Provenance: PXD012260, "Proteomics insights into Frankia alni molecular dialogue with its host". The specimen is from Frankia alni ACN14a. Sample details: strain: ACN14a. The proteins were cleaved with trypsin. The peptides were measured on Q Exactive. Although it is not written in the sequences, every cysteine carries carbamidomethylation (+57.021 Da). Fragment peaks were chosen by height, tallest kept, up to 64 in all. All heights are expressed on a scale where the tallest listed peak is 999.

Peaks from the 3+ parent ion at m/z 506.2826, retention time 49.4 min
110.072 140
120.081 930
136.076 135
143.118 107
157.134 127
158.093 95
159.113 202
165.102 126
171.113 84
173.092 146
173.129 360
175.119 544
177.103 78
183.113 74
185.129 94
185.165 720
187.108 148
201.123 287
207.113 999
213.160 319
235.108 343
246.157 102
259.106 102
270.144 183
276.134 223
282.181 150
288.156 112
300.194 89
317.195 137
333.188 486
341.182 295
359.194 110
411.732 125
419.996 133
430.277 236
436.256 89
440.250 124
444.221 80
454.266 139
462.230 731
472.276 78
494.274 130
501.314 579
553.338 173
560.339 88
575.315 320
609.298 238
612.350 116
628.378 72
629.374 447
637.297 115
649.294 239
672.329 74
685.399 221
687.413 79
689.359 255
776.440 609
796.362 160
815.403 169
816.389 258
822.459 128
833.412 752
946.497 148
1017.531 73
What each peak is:
| m/z | ion |
|---|---|
| 175.119 | y1 +R |
| 246.157 | y2 +A |
| 333.188 | y3 +S |
| 462.230 | y4 +E |
| 575.315 | y5 +L |
| 689.359 | y6 +N |
| 833.412 | y8 +GS |
| 946.497 | y9 +I |
| 1017.531 | y10 +A |
| 213.160 | b2 +VL |
| 300.194 | b3 +S |
| 158.093 | y1-NH3 |
| 444.221 | y4-H2O |
| 672.329 | y6-NH3 |
| 815.403 | y8-H2O |
| 816.389 | y8-NH3 |
| 282.181 | b3-H2O |
| 553.338 | b6-H2O |
| 185.165 | a2 |
| 259.106 | internal-GSN |
| 270.144 | internal-SVT-H2O |
| 288.156 | internal-SVT |
| 359.194 | internal-SVTA |
Top hit: VLSVTAIGSNLESAR
Certainty: 0.99
Other possibilities: -
PTMs: none
Explained intensity: 40%
Protein: Phosphoribosylamine--glycine ligase (purD, Q0RBA0)
Residues: 371-385
Protein's organism: Frankia alni
Probably mixed in: RFESEFLDYVGR (3+), giving y4 494.274, y5 609.298, b5 649.294, b6 796.362